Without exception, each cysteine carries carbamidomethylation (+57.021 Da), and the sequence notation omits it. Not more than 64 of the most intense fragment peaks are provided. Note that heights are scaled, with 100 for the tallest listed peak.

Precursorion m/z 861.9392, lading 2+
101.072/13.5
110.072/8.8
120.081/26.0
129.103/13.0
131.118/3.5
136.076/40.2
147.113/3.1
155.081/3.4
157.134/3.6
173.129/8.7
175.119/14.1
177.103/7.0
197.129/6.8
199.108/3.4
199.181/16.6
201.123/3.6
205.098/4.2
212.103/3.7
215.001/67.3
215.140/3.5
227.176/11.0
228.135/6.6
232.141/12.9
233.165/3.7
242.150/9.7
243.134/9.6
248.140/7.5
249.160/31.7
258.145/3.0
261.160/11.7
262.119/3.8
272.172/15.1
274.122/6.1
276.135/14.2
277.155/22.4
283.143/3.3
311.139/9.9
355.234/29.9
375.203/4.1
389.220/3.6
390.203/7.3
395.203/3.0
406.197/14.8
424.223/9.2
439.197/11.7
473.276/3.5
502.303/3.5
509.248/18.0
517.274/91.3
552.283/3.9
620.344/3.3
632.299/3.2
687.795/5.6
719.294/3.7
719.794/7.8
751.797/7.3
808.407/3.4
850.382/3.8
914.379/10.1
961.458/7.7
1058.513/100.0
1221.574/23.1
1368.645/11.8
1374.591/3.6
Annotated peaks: 101.072 [immonium Q]; 120.081 [immonium F]; 136.076 [immonium Y]; 173.129 [int. SL-CO]; 175.119 [y1]; 199.181 [a2]; 201.123 [int. SL]; 215.140 [int. LE-CO]; 227.176 [b2]; 242.150 [int. LQ]; 243.134 [int. LE]; 248.140 [int. QF-CO]; 276.135 [int. QF]; 283.143 [int. FY-CO]; 311.139 [int. FY]; 355.234 [b3]; 389.220 [int. LQF]; 439.197 [int. QFY]; 502.303 [b4]; 517.274 [y5]; 552.283 [int. LQFY]; 632.299 [y6]; 961.458 [y9]; 1058.513 [y10]; 1221.574 [y11]; 1368.645 [y12]
Leading candidate: LLQFYPSLEDPASSR
Certainty: 99%
Molecular formula: C78H119N19O25 | Error: +0.8 ppm | Share of listed intensity explained: 58% | Cleavages seen: 8 of 14 | Protein match: Linker for activation of T-cells family member 2 (LAT2, Q9GZY6) | Position in protein: 80-94 | Protein's organism: Homo sapiens | Order taken from the database: S7-E9, P11-S14

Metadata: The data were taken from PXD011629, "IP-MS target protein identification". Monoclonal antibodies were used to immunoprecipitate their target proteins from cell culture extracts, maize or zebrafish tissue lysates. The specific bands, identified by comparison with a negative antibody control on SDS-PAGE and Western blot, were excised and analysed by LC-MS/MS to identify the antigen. Experimental condition: material: SDS-PAGE gel band of immunoprecipitate; treatment: immunoprecipitation with monoclonal antibody; extract: antibody pull-down, in-gel digest. Peptides were produced with trypsin as the protease. Fragmentation mode: HCD.